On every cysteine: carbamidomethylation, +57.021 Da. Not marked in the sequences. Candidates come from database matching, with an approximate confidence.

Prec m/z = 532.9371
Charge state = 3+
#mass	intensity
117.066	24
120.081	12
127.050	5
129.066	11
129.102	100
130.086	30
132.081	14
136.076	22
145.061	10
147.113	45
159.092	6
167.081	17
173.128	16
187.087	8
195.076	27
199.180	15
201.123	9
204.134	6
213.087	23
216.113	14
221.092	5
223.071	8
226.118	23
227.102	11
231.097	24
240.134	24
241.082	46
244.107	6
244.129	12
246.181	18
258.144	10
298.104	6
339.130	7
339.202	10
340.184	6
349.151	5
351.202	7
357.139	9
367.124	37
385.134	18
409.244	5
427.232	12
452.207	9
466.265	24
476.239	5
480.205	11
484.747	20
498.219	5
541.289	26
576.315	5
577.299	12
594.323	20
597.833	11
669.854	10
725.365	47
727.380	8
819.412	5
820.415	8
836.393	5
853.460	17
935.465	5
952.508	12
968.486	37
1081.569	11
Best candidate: EEGSLLDKMQGYVK [99%]
Mods: none
Formula: C69H113N17O24S
Precursor mass error: +1.9 ppm
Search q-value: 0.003
Neutral mass: 1595.789 Da
Cleavage: one end was not made by the enzyme
Matched peaks: 117.066 -> int. GS-CO, 127.050 -> int. GS-H2O, 129.102 -> y1-H2O, 130.086 -> y1-NH3, 136.076 -> Imm-Y, 145.061 -> int. GS, 147.113 -> y1, 173.128 -> int. SL-CO, 201.123 -> int. SL, 221.092 -> int. GY, 231.097 -> a2, 240.134 -> int. GSL-H2O, 241.082 -> b2-H2O, 244.129 -> int. DK, 246.181 -> y2, 258.144 -> int. GSL, 298.104 -> b3-H2O, 349.151 -> int. QGY, 385.134 -> b4-H2O, 409.244 -> y3, 427.232 -> y7++, 466.265 -> y4, 484.747 -> y8++, 498.219 -> b5-H2O, 541.289 -> y9++, 577.299 -> y5-NH3, 594.323 -> y5, 597.833 -> y10++, 669.854 -> y12++, 725.365 -> y6, 853.460 -> y7, 968.486 -> y8, 1081.569 -> y9

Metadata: Protease used: trypsin.